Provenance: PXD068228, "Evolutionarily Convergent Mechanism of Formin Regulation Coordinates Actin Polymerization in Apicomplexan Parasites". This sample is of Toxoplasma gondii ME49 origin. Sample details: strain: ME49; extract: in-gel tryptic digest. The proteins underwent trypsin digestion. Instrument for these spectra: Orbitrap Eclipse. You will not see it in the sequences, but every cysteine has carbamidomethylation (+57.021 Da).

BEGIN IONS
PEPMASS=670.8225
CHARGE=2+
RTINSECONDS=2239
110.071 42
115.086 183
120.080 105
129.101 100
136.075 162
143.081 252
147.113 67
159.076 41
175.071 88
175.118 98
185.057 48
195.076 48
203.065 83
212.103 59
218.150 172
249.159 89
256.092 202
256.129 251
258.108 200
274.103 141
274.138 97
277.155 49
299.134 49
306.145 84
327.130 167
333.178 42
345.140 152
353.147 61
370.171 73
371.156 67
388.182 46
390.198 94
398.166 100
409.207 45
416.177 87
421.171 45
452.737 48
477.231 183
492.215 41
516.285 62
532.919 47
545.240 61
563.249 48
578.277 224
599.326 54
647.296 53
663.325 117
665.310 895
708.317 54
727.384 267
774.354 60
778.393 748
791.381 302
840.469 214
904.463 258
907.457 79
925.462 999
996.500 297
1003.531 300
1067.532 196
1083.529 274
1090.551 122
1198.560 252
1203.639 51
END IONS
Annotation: 147.113: y1 +K, 218.150: y2 +A, 333.178: y3 +D, 390.198: y4 +G, 477.231: y5 +S, 578.277: y6 +T, 665.310: y7 +S, 778.393: y8 +L, 925.462: y9 +F, 996.500: y10 +A, 1083.529: y11 +S, 1198.560: y12 +D, 143.081: b2 +AA, 258.108: b3 +D, 345.140: b4 +S, 416.177: b5 +A, 563.249: b6 +F, 129.101: y1-H2O, 647.296: y7-H2O, 907.457: y9-H2O, 327.130: b4-H2O, 398.166: b5-H2O, 545.240: b6-H2O, 115.086: a2, 388.182: a5, 159.076: internal SA, 175.071: internal DS-CO, 185.057: internal DS-H2O, 203.065: internal DS, 256.092: internal ADS-H2O, 274.103: internal ADS, 306.145: internal SAF, 421.171: internal DSAF, 120.080: immonium F
Possible identities:
#1 AADSAFLSTSGDAK - 99%
Formula: C56H89N15O23; Monoisotopic mass: 1339.6256 Da; Explained intensity: 66%; Cleavages seen: 12 of 13; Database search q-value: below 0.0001; Organism: Toxoplasma gondii; Neutral mass: 1339.630 Da; Residues whose order the peaks leave open: none